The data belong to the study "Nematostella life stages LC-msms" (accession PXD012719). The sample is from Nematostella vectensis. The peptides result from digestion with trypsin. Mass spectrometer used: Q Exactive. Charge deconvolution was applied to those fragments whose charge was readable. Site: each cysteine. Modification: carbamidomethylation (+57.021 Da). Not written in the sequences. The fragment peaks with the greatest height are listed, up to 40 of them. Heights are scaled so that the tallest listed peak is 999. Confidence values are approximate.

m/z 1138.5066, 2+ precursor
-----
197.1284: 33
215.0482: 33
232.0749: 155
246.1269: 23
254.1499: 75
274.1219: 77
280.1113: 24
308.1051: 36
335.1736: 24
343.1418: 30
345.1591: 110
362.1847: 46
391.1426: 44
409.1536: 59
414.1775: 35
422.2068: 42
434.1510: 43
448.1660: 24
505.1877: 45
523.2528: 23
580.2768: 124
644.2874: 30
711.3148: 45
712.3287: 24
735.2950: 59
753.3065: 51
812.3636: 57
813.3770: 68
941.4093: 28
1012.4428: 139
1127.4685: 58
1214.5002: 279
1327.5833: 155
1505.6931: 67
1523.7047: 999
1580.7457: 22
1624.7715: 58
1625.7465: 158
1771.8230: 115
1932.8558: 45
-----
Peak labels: 335.1736: y3, 422.2068: y4, 523.2528: y5, 580.2768: y6, 711.3148: y7, 812.3636: y8, 941.4093: y9, 1012.4428: y10, 1127.4685: y11, 1214.5002: y12, 1327.5833: y13, 1523.7047: y15, 1771.8230: y17, 232.0749: b2, 345.1591: b3, 505.1877: b4, 753.3065: b6, 1505.6931: y15-H2O, 735.2950: b6-H2O, 197.1284: int(PV), 246.1269: int(CL-CO), 274.1219: int(CL), 280.1113: int(CF-CO), 308.1051: int(CF), 391.1426: int(CFT-H2O), 409.1536: int(CFT), 434.1510: int(CLC)
Likeliest peptide: ACLCFTPVISDAETMGTSGMK
ID confidence: firm, 99%
Alternatives: -
Mods: only the fixed ones
Elemental formula: C94H154N24O33S4
Calculated monoisotopic mass: 2274.9993 Da
Matched intensity: 82%
Backbone bonds with an ion: 15 of 20
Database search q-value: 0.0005
Source protein: dihydroxy-acid dehydratase (NEMVEDRAFT_v1g239399, A7RMM9)
Location: 63-83
Precursor neutral mass: 2274.999 Da